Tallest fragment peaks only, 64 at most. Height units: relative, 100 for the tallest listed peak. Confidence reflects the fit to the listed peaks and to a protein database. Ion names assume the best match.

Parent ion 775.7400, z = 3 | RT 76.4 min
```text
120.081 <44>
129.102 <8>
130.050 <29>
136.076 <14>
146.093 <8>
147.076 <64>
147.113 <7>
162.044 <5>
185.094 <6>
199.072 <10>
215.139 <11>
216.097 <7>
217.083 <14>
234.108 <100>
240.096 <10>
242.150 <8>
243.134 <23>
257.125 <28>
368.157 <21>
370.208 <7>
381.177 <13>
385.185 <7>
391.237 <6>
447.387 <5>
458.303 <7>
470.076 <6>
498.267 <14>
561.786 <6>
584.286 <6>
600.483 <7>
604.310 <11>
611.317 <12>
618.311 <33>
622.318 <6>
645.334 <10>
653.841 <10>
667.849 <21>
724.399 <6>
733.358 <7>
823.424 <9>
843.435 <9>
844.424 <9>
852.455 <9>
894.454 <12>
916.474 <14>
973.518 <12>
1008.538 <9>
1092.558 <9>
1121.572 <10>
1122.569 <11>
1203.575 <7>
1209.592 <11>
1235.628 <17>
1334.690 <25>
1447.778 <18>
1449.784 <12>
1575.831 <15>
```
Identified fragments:
mz,ion
234.108,y2
147.076,y1
120.081,imm. F
618.311,b11 2+
130.050,y1-NH3
257.125,int(QQ)
1334.690,b12
243.134,b2
667.849,b12 2+
1447.778,b13
1235.628,b11
1575.831,b14
916.474,b16 2+
217.083,y2-NH3
498.267,int(LQQQ)
381.177,y3
973.518,y8-H2O
894.454,b8
215.139,a2
604.310,y5-H2O
1122.569,b10 isotope
1121.572,b10
843.435,b15-H2O 2+
852.455,b15 2+
823.424,b7
242.150,int(LQ)
733.358,y6-NH3
370.208,int(LQQ)
385.185,int(QQQ)
216.097,y2-H2O
724.399,b13 2+
622.318,y5
Possible sequences:
#1 LELC[Carbamidomethyl]AVHALNNVLQQQLFSQ (confident, 99%)
Formula: C102H165N29O31S; Calculated monoisotopic mass: 2324.1947 Da; Precursor error: +1.5 ppm; Intensity explained: 73%; Cleavages seen: 13 of 19; Source protein: Josephin-2 (JOSD2, Q8TAC2); Location: 21-40; Protein's organism: Homo sapiens; Termini: one end was not made by the enzyme

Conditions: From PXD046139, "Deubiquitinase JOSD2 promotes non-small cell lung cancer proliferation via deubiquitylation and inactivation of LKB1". The sample was taken from Homo sapiens. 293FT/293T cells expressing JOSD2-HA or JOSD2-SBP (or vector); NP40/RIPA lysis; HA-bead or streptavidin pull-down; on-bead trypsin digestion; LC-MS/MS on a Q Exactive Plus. Sample conditions: material: cell lysate affinity pull-down. Protease: trypsin. MS/MS on Q Exactive Plus, fragmentation by HCD.